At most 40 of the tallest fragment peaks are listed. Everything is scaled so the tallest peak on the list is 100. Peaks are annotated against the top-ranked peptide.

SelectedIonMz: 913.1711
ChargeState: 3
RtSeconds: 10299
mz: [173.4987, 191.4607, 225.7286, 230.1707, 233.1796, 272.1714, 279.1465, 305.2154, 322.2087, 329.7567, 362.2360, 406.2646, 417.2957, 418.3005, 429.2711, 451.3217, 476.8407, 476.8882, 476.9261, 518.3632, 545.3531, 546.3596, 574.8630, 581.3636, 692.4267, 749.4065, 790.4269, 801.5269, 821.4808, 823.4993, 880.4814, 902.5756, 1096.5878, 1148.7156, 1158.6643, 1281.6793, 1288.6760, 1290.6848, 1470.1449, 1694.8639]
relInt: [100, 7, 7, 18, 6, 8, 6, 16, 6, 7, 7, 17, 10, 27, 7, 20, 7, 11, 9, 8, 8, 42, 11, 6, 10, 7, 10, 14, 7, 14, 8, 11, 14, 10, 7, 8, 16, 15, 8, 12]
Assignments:
y2+: 272.1714
whole tag: 305.2154
b1+: 418.3005
a2+: 518.3632
b2+: 546.3596
y7++: 574.8630
y11++: 790.4269
y4+: 801.5269
y5+: 902.5756
y17++: 1096.5878
y7+: 1148.7156
b8+: 1158.6643
y12+: 1694.8639
ID: (+304.21)-LQPLTSVDSDNDFVTPK(+304.21)PR (0.90)
Mods: a TMTpro tag on the N-terminus and a TMTpro tag on K17
Molecular formula: C109[13C]14H199N27[15N]4O38
Precursor error: -1.0 ppm
Matched intensity: 35%
Bonds covered: 8 of 18
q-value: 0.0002
Stretches of unproven order: P3-V7, S9-D12, F13-V14, P16-K17, P18-R19

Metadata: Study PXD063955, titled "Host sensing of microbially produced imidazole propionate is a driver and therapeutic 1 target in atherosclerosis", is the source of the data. Species of origin: Mus musculus. Proteolytic enzyme: trypsin. Spectra from Orbitrap Fusion, fragmentation method HCD.